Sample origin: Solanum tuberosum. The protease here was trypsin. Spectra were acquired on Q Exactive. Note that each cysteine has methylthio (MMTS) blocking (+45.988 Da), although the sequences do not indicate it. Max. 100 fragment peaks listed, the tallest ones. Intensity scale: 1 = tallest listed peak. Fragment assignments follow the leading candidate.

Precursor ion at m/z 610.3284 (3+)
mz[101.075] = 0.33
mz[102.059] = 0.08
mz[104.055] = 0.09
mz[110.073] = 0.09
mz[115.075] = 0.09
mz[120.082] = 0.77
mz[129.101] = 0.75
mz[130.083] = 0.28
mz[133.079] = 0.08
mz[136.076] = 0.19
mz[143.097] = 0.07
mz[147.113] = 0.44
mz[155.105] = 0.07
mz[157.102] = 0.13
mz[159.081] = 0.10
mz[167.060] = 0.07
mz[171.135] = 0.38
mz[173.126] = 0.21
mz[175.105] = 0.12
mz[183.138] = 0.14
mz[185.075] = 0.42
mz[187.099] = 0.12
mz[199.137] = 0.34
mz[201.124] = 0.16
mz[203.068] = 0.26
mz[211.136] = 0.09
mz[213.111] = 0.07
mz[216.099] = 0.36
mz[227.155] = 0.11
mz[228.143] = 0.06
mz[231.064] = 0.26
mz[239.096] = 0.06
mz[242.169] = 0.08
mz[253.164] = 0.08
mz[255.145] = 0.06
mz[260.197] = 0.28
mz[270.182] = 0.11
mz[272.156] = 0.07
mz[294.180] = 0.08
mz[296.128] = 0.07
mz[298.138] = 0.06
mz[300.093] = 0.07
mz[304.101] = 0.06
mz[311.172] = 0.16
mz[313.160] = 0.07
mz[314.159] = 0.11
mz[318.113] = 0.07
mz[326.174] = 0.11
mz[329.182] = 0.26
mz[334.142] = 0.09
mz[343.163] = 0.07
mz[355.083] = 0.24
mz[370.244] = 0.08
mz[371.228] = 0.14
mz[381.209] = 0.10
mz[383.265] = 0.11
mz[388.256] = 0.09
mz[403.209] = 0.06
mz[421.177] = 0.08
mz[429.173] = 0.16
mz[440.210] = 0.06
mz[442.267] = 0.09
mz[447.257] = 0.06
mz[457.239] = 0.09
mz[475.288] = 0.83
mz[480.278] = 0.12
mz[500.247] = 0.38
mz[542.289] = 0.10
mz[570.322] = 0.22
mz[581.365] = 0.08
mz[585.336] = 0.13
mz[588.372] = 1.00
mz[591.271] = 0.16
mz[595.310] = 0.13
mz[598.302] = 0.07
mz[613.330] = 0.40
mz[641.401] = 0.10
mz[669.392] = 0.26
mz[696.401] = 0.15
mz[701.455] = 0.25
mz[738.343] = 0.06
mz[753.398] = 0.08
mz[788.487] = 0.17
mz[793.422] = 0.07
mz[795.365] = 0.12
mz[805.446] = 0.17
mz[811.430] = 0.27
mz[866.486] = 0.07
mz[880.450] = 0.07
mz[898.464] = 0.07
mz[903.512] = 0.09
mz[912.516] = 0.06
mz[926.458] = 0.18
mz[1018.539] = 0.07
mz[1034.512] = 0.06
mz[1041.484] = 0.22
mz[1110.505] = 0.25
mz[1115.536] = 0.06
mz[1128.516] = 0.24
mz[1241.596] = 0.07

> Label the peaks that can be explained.
588.372 is y5, 475.288 is y4, 129.101 is y1-H2O, 147.113 is y1, 613.330 is b5, 500.247 is b4, 260.197 is y2, 811.430 is b7, 231.064 is b2, 329.182 is internal LSQ, 203.068 is a2, 701.455 is y6, 1110.505 is b10-H2O, 1128.516 is b10, 1041.484 is b9, 926.458 is b8, 788.487 is y7, 311.172 is internal LSQ-H2O, 371.228 is y3-NH3, 585.336 is a5, 903.512 is y8, 442.267 is internal LLSQ, 388.256 is y3, 370.244 is y3-H2O, 1241.596 is b11, 898.464 is a8, 1018.539 is y9, 793.422 is b7-H2O

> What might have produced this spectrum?
  DDLRLPTDDSLLSQIK (secure)

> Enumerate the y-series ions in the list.
y1, y2, y3, y4, y5, y6, y7, y8 and y9.

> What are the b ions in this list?
b2, b4, b5, b7, b8, b9, b10 and b11.

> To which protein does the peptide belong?
Eukaryotic translation initiation factor 5A-4 (EIF5A4, P56336), residues 113 to 128 (not unique: other genes encoding it, 1).

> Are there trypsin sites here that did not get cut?
The peptide has 1, after R4.